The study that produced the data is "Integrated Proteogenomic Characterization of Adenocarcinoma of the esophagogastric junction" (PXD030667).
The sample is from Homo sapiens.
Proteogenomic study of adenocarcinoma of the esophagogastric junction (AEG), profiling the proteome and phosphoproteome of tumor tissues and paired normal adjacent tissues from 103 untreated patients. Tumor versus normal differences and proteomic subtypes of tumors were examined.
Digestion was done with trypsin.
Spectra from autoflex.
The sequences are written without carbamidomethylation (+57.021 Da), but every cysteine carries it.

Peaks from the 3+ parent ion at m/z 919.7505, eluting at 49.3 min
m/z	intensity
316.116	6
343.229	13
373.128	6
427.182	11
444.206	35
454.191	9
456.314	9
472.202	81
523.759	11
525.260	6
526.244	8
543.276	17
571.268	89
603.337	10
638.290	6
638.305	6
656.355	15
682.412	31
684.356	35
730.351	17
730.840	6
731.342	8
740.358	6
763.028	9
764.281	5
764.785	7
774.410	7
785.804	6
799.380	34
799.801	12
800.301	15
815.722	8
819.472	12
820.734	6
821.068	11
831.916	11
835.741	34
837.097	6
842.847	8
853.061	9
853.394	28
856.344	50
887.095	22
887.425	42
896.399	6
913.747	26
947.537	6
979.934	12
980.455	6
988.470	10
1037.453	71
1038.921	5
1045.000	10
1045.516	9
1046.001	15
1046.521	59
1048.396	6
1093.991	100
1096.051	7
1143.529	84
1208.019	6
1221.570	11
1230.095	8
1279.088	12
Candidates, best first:
- AEDGVVLDS[+79.9663]EDEVDSAVQHPELPVK (weak)
- AEDGVVLDSEDEVDS[+79.9663]AVQHPELPVK (weak)
The peaks do not settle the modification site.
Protein: Testis-expressed protein 2 (TEX2, Q8IWB9)
Position in protein: 450-474
Species: Homo sapiens
Neutral mass: 2756.230 Da
Matched peaks (best match):
1093.991  y(19)++
571.268  b(6)
1143.529  y(20)++
472.202  b(5)
1037.453  y(18)++
887.425  y(16)-H2O++
444.206  a(5)
684.356  b(7)
799.380  b(8)
682.412  y(6)
913.747  parent-H2O+++
887.095  parent-H3PO4+++
543.276  a(6)
656.355  a(7)
343.229  y(3)
979.934  y(17)++
1279.088  y(23)++
819.472  y(7)
831.916  y(15)++
1221.570  y(22)++
988.470  y(18)-H3PO4++
1045.000  y(19)-H3PO4++
456.314  y(4)
853.061  y(23)+++
454.191  b(5)-H2O
1230.095  y(23)-H3PO4++
774.410  y(14)++
373.128  b(4)
316.116  b(3)
947.537  y(8)
1208.019  b(22)++